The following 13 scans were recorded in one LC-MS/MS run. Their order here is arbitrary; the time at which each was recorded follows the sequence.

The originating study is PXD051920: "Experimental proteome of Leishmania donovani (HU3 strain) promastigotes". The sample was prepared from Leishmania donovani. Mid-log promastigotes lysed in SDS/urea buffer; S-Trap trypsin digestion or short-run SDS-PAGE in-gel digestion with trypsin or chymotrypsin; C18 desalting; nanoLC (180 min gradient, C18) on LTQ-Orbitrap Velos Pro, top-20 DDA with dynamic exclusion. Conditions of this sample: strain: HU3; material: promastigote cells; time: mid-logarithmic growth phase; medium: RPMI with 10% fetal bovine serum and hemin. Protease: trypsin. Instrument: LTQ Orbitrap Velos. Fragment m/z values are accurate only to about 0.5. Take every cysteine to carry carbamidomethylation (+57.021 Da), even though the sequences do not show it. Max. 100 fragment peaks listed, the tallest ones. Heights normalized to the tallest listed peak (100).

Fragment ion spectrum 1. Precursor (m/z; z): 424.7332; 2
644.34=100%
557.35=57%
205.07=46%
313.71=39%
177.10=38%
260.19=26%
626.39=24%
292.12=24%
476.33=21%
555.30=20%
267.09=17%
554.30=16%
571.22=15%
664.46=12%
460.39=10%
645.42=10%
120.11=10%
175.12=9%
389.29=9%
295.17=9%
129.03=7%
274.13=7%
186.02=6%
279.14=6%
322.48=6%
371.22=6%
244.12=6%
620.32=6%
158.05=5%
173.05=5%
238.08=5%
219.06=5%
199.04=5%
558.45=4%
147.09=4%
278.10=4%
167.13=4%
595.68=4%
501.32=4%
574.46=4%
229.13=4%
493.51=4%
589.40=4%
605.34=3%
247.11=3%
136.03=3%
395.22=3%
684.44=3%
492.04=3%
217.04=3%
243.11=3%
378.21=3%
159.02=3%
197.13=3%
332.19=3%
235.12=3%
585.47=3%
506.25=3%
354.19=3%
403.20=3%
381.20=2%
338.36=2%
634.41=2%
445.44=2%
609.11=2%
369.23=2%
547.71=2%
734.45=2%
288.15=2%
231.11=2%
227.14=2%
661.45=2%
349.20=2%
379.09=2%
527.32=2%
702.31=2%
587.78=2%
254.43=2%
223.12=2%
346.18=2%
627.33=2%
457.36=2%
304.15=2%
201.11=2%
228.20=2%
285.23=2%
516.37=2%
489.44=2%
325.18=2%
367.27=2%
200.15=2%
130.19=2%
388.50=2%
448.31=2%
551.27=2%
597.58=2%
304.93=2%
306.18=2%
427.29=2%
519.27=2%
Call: GFSPAELK (0.99)
Assigned peaks: 147.09 y1+ +K, 260.19 y2+ +L, 389.29 y3+ +E, 460.39 y4+ +A, 557.35 y5+ +P, 644.34 y6+ +S, 205.07 b2+ +GF, 292.12 b3+ +S, 702.31 b7+, 626.39 y6-H2O+, 313.71 y6-H2O++, 274.13 b3-H2O+, 571.22 b6-H2O+, 684.44 b7-H2O+, 177.10 a2+, 120.11 Imm-F, 558.45 y5+ iso1, 645.42 y6+ iso1
RT (min): 74.9

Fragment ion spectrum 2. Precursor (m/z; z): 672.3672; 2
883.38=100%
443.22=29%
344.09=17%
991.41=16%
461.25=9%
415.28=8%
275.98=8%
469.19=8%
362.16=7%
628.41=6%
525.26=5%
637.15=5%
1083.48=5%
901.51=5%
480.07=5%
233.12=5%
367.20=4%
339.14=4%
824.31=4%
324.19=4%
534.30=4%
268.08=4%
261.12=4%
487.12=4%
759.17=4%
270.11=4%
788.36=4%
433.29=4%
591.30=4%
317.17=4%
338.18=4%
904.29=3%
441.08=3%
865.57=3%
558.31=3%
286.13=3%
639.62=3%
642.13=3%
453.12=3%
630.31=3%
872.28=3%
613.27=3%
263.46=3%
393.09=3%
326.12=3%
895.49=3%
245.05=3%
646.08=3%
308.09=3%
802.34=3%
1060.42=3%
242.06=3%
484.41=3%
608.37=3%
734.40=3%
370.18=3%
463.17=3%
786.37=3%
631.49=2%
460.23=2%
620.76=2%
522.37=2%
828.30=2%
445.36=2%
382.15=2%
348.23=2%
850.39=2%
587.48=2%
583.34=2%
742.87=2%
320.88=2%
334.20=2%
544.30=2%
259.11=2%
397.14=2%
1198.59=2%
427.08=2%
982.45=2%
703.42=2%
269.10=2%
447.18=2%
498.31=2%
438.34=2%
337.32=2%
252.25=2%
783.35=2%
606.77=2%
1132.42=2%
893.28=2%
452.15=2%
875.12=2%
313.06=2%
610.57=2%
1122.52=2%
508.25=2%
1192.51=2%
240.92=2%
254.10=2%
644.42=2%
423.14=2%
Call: FLTVPPSDGSPVK (0.99)
Assigned peaks: 786.37 y8+, 883.38 y9+ +P, 1083.48 y11+ +TV, 261.12 b2+ +FL, 362.16 b3+ +T, 461.25 b4+ +V, 558.31 b5+ +P, 326.12 y3-NH3+, 469.19 y5-H2O+, 344.09 b3-H2O+, 443.22 b4-H2O+, 233.12 a2+, 334.20 a3+
RT (min): 98.7

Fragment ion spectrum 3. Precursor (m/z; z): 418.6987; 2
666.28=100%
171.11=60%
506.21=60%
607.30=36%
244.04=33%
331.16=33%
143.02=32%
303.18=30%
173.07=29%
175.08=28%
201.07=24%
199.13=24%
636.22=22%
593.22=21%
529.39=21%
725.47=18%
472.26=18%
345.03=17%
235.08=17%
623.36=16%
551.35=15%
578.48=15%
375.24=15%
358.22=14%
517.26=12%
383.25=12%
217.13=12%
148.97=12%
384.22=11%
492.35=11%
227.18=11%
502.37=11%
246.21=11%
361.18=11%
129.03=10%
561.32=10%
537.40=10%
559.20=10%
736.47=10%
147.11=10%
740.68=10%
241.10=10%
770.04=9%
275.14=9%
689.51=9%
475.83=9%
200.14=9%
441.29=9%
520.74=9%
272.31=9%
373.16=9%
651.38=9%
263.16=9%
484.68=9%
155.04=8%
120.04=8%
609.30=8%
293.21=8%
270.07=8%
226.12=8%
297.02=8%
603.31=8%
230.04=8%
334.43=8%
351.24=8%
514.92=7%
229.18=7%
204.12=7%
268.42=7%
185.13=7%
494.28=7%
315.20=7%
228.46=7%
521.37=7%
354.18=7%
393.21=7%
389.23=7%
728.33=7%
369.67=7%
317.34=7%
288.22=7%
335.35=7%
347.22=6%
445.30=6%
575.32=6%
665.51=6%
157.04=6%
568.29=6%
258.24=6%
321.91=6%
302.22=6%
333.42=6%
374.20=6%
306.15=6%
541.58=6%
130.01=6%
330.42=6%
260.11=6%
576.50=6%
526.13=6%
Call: GLCMMPK (0.95)
Assigned peaks: 147.11 y1+ +K, 244.04 y2+ +P, 375.24 y3+ +M, 506.21 y4+ +M, 666.28 y5+ +C, 171.11 b2+ +GL, 331.16 b3+ +C, 593.22 b5+ +MM, 226.12 y2-H2O+, 227.18 y2-NH3+, 358.22 y3-NH3+, 143.02 a2+, 303.18 a3+
RT (min): 68.6

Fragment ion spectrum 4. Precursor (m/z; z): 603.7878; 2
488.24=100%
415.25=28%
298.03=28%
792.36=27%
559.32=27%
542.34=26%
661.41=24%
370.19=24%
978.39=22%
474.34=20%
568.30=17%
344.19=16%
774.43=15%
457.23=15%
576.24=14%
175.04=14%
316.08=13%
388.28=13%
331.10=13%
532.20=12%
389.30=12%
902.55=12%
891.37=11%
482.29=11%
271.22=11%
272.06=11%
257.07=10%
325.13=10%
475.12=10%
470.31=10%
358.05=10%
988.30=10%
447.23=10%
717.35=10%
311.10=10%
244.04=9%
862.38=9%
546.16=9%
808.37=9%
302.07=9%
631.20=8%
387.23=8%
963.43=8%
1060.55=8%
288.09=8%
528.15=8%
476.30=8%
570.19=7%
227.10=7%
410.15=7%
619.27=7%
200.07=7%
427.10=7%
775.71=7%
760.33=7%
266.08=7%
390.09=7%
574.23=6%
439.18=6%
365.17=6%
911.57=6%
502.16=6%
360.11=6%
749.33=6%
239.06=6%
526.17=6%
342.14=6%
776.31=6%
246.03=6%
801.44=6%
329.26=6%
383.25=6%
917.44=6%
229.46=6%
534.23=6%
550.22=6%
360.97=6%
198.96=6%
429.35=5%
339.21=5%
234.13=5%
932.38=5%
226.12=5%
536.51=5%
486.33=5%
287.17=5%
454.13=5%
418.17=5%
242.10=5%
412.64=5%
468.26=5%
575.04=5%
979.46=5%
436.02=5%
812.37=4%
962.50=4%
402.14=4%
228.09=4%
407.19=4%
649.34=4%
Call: DSLVDTESANR (0.99)
Assigned peaks: 360.11 y3+ +ANR, 447.23 y4+ +S, 576.24 y5+ +E, 792.36 y7+ +DT, 891.37 y8+ +V, 546.16 y10++ +SL, 316.08 b3+ +DSL, 415.25 b4+ +V, 631.20 b6+ +DT, 760.33 b7+ +E, 271.22 y2-H2O+, 342.14 y3-H2O+, 298.03 b3-H2O+, 288.09 a3+, 387.23 a4+, 175.04 y1+ or a2+
RT (min): 50.9

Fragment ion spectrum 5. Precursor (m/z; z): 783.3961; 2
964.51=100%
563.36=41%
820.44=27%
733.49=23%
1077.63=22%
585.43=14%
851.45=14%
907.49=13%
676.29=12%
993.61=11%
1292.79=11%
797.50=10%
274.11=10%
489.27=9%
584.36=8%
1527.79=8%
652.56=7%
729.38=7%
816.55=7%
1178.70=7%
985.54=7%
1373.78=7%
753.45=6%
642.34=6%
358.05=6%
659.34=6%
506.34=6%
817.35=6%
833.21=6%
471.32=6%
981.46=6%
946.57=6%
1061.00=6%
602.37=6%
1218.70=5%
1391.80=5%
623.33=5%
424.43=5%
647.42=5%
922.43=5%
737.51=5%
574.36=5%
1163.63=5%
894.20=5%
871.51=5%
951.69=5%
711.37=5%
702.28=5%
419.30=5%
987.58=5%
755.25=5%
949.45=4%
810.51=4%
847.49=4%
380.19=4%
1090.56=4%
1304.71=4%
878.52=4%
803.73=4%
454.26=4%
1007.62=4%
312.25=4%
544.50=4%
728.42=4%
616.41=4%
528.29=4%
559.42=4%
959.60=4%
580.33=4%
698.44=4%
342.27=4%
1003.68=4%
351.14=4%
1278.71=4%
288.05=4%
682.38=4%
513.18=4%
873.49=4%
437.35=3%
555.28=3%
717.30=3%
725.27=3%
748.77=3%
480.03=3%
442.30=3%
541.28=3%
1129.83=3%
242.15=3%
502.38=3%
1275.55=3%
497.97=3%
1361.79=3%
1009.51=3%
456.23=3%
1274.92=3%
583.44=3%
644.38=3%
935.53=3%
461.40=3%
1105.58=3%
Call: ICNTLGSSGIGSMLR (0.99)
Assigned peaks: 419.30 y3+ +MLR, 506.34 y4+ +S, 563.36 y5+ +G, 676.29 y6+ +I, 733.49 y7+ +G, 820.44 y8+ +S, 907.49 y9+ +S, 964.51 y10+ +G, 1077.63 y11+ +L, 1178.70 y12+ +T, 1292.79 y13+ +N, 274.11 b2+ +IC, 489.27 b4+ +NT, 602.37 b5+ +L, 659.34 b6+ +G, 1003.68 b10+, 1278.71 b13+ +GSM, 1391.80 b14+ +L, 946.57 y10-H2O+, 471.32 b4-H2O+, 584.36 b5-H2O+, 585.43 b5-NH3+, 642.34 b6-NH3+, 728.42 b7-H2O+, 729.38 b7-NH3+, 873.49 b9-NH3+, 985.54 b10-H2O+, 1373.78 b14-H2O+, 574.36 a5+
RT (min): 132.6

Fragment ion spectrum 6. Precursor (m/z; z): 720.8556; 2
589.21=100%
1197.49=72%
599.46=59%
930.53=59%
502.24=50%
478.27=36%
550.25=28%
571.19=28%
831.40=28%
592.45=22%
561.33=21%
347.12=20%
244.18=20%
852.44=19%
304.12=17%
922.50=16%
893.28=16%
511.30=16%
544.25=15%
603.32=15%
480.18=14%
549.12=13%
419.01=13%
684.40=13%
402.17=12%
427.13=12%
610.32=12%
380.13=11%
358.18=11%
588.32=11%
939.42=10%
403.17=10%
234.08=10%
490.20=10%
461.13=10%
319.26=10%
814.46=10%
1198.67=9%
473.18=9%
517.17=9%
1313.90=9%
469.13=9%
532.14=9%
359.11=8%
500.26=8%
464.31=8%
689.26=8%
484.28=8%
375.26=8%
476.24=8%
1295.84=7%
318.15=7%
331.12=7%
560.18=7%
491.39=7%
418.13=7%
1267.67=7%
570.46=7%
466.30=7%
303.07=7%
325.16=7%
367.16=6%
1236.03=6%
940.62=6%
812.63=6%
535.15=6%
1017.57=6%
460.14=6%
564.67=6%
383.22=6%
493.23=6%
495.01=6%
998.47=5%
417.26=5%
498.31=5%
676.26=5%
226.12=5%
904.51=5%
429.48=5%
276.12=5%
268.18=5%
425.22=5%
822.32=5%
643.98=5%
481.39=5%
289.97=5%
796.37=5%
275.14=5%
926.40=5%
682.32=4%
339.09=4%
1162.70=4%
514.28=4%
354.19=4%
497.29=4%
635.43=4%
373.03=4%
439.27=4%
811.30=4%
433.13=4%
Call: DQPGLVNQSPEEK (0.99)
Assigned peaks: 276.12 y2+ +EK, 502.24 y4+ +PE, 589.21 y5+ +S, 831.40 y7+ +NQ, 930.53 y8+ +V, 1197.49 y11+ +PGL, 599.46 y11++, 244.18 b2+ +DQ, 511.30 b5+ +PGL, 610.32 b6+ +V, 852.44 b8+ +NQ, 939.42 b9+ +S, 484.28 y4-H2O+, 571.19 y5-H2O+, 226.12 b2-H2O+, 380.13 b4-H2O+, 493.23 b5-H2O+, 922.50 b9-NH3+, 1198.67 y11+ iso1
RT (min): 53.9

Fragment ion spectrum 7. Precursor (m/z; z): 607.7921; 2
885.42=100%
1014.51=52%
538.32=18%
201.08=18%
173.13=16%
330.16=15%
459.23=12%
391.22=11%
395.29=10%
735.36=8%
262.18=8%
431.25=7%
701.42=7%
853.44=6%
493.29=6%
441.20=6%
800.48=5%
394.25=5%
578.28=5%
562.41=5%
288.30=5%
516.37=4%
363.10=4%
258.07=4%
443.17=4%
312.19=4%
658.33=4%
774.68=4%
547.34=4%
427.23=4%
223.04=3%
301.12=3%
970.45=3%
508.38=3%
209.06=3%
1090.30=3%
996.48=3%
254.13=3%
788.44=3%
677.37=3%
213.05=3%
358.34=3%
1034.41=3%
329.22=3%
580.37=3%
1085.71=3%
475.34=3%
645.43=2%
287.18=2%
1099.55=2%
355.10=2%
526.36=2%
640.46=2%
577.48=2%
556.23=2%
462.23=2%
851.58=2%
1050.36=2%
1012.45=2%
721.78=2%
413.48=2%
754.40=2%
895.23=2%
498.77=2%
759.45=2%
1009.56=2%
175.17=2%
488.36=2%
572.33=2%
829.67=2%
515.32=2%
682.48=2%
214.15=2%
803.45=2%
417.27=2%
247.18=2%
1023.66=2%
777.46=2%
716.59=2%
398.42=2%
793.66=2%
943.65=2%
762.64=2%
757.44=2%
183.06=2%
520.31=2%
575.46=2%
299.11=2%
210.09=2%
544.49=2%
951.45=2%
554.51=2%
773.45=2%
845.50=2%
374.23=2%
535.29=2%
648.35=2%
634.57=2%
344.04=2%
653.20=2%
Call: TVEPSYFESR (0.99)
Assigned peaks: 175.17 y1+ +R, 262.18 y2+ +S, 391.22 y3+ +E, 538.32 y4+ +F, 701.42 y5+ +Y, 788.44 y6+ +S, 885.42 y7+ +P, 1014.51 y8+ +E, 201.08 b2+ +TV, 330.16 b3+ +E, 427.23 b4+ +P, 677.37 b6+ +SY, 996.48 y8-H2O+, 312.19 b3-H2O+, 173.13 a2+, 1012.45 a9+
RT (min): 82.1

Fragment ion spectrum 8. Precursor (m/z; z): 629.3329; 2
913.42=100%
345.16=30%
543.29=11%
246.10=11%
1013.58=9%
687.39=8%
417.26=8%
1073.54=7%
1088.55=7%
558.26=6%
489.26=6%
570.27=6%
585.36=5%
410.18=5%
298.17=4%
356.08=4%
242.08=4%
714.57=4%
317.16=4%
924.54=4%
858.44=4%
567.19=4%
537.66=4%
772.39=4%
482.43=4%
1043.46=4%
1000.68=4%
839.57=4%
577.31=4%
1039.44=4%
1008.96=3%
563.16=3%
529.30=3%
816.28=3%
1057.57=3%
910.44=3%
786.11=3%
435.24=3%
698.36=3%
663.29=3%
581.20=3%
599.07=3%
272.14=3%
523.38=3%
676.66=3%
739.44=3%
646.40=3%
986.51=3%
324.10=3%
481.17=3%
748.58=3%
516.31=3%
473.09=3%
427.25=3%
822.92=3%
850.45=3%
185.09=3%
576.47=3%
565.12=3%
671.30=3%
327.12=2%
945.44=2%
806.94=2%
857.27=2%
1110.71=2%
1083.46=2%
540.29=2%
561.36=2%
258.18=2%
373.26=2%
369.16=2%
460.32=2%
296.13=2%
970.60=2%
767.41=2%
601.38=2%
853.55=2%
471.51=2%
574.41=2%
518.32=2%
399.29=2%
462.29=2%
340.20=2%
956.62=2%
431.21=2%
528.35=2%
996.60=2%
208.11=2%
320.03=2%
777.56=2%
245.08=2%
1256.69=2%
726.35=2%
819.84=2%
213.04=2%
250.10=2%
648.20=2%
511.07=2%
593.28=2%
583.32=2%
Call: LACPEGGIDVVK (0.99)
Assigned peaks: 246.10 y2+ +VK, 460.32 y4+ +DV, 687.39 y7+ +GGI, 1073.54 y10+ +CPE, 185.09 b2+ +LA, 327.12 b3-H2O+, 317.16 a3+, 543.29 a5+, 345.16 b3+ or y3+, 913.42 y9+ or b9+
RT (min): 87.9

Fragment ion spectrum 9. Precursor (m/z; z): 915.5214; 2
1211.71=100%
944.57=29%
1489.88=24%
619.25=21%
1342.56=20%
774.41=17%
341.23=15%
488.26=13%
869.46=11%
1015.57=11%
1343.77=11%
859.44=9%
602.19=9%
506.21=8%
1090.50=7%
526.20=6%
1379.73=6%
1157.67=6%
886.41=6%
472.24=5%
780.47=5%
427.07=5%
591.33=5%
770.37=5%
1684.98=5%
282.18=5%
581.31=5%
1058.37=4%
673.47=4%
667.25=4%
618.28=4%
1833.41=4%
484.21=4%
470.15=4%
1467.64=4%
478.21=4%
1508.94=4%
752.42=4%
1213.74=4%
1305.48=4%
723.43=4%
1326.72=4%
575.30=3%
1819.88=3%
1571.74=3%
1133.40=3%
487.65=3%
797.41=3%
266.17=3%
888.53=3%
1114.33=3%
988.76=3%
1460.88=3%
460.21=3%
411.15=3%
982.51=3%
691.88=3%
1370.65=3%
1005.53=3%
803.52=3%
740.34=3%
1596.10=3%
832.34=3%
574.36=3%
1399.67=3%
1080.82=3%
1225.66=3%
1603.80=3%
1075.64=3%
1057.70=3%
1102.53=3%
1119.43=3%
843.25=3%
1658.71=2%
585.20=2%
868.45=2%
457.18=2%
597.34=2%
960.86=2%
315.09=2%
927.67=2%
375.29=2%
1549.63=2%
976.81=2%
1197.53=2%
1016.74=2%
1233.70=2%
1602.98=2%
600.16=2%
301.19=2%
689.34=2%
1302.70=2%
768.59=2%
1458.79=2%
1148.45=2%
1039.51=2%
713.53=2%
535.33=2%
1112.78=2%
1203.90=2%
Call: NLIFMPVAGLTGENLIK (0.99)
Assigned peaks: 673.47 y6+, 774.41 y7+ +T, 944.57 y9+ +GL, 1015.57 y10+ +A, 1211.71 y12+ +PV, 1342.56 y13+ +M, 1489.88 y14+ +F, 1602.98 y15+ +I, 341.23 b3+ +NLI, 488.26 b4+ +F, 619.25 b5+ +M, 886.41 b8+ +PVA, 1157.67 b11+ +GLT, 602.19 b5-NH3+, 797.41 b7-H2O+, 868.45 b8-H2O+, 1039.51 b10-NH3+, 1326.72 b13-NH3+, 460.21 a4+, 591.33 a5+, 869.46 b8-NH3+ or y8-H2O+, 1016.74 y10+ iso1, 1603.80 y15+ iso1
RT (min): 174.7

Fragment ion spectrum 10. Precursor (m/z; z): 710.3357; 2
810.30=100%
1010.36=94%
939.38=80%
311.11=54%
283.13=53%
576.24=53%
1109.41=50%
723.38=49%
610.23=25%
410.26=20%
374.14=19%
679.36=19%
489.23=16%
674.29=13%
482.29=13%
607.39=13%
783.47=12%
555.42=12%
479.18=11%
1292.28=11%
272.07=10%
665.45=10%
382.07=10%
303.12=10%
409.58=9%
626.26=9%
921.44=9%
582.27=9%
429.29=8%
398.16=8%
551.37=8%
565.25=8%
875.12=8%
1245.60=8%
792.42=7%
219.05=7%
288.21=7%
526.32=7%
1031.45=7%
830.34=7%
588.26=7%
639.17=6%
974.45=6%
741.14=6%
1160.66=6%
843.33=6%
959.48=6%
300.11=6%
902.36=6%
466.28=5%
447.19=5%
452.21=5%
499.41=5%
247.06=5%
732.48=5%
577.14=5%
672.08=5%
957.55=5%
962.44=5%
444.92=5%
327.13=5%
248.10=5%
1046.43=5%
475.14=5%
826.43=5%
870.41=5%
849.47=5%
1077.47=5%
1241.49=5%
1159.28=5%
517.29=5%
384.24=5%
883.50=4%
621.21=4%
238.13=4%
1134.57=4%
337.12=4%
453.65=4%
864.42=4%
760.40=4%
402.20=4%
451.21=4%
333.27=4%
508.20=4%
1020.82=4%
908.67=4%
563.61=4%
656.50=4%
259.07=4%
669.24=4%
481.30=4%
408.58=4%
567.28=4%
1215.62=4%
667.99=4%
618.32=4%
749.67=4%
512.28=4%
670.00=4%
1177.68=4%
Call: YFVAESFSDAQR (0.99)
Assigned peaks: 303.12 y2+ +QR, 374.14 y3+ +A, 489.23 y4+ +D, 576.24 y5+ +S, 723.38 y6+ +F, 810.30 y7+ +S, 939.38 y8+ +E, 1010.36 y9+ +A, 1109.41 y10+ +V, 555.42 y10++, 311.11 b2+ +YF, 410.26 b3+ +V, 481.30 b4+ +A, 610.23 b5+ +E, 1046.43 b9+, 1245.60 b11+ +AQ, 921.44 y8-H2O+, 679.36 b6-H2O+, 826.43 b7-H2O+, 283.13 a2+, 382.07 a3+, 582.27 a5+, 669.24 a6+, 577.14 y5+ iso1
RT (min): 108.7

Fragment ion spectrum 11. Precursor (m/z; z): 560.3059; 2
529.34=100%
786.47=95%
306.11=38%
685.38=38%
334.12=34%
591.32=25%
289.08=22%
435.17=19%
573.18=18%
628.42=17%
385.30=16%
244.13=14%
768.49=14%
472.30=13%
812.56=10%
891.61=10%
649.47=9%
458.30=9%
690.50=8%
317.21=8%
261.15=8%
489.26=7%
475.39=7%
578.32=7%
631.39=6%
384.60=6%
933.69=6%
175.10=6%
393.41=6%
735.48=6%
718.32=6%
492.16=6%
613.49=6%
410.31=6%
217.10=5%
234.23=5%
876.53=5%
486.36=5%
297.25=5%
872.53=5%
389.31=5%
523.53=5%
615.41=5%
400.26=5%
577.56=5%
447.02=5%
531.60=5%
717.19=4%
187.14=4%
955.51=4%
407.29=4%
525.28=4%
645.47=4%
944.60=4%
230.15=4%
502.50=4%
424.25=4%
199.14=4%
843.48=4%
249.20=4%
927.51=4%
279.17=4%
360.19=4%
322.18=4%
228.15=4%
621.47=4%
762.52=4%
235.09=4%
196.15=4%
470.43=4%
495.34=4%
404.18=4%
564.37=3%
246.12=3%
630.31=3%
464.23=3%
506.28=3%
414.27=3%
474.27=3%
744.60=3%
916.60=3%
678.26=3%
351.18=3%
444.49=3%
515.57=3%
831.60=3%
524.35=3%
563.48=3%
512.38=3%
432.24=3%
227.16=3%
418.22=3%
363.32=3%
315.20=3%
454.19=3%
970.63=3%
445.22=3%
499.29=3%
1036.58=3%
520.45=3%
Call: WFTGVGSPIR (0.99)
Assigned peaks: 175.10 y1+ +R, 385.30 y3+ +PI, 472.30 y4+ +S, 529.34 y5+ +G, 628.42 y6+ +V, 685.38 y7+ +G, 786.47 y8+ +T, 334.12 b2+ +WF, 435.17 b3+ +T, 492.16 b4+ +G, 591.32 b5+ +V, 768.49 y8-H2O+, 458.30 y9-H2O++, 474.27 b4-H2O+, 573.18 b5-H2O+, 630.31 b6-H2O+, 927.51 b9-H2O+, 306.11 a2+, 407.29 a3+, 464.23 a4+
RT (min): 126.8

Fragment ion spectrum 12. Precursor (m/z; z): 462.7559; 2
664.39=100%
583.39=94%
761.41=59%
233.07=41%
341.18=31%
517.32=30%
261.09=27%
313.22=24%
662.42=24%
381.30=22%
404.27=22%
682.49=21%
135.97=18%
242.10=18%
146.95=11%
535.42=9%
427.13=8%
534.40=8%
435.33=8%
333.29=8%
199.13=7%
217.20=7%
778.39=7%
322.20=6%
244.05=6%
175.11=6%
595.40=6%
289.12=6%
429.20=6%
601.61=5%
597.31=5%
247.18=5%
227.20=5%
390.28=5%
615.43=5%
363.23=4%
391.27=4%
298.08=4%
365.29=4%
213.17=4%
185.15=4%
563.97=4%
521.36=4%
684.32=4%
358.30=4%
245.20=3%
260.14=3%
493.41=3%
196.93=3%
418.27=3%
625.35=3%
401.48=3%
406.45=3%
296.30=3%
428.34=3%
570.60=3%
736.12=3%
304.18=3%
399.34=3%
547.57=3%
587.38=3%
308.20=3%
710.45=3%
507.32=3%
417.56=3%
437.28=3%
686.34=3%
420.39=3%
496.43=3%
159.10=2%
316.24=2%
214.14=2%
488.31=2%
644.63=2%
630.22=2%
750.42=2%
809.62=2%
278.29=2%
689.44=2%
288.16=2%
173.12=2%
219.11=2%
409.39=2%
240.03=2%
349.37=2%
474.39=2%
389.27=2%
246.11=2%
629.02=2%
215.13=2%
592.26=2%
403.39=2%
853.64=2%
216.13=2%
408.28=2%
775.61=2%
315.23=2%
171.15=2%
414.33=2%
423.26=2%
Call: YPFLAWK (0.99)
Assigned peaks: 146.95 y1+ +K, 333.29 y2+ +W, 404.27 y3+ +A, 517.32 y4+ +L, 664.39 y5+ +F, 761.41 y6+ +P, 381.30 y6++, 261.09 b2+ +YP, 521.36 b4+ +FL, 778.39 b6+ +AW, 390.28 b3-H2O+, 233.07 a2+, 159.10 Imm-W
RT (min): 144.3

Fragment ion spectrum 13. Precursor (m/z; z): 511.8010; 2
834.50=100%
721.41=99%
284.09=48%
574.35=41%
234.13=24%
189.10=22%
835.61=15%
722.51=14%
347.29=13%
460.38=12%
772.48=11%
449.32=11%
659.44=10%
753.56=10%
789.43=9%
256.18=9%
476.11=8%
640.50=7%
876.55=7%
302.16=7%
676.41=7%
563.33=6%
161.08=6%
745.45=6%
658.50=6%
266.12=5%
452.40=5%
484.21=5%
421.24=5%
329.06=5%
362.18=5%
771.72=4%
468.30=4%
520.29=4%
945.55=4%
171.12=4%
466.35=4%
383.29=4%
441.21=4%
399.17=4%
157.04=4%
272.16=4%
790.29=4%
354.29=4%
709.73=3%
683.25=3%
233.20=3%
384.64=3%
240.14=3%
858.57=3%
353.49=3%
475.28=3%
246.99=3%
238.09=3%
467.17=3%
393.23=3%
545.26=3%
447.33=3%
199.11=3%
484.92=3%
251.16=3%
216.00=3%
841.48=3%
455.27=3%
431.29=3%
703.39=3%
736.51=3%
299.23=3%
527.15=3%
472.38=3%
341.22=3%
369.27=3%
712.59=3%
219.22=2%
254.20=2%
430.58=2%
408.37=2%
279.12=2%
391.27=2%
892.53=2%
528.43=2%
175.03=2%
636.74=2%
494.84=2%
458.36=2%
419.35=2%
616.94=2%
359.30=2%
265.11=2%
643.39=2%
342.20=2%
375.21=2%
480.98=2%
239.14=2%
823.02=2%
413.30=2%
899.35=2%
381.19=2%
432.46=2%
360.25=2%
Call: STLFNILSK (0.99)
Assigned peaks: 234.13 y2+ +SK, 347.29 y3+ +L, 460.38 y4+ +I, 574.35 y5+ +N, 721.41 y6+ +F, 834.50 y7+ +L, 189.10 b2+ +ST, 302.16 b3+ +L, 449.32 b4+ +F, 563.33 b5+ +N, 676.41 b6+ +I, 789.43 b7+ +L, 876.55 b8+ +S, 703.39 y6-H2O+, 171.12 b2-H2O+, 284.09 b3-H2O+, 431.29 b4-H2O+, 545.26 b5-H2O+, 659.44 b6-NH3+, 772.48 b7-NH3+, 858.57 b8-H2O+, 161.08 a2+, 722.51 y6+ iso1, 790.29 b7+ iso1, 835.61 y7+ iso1
RT (min): 146.7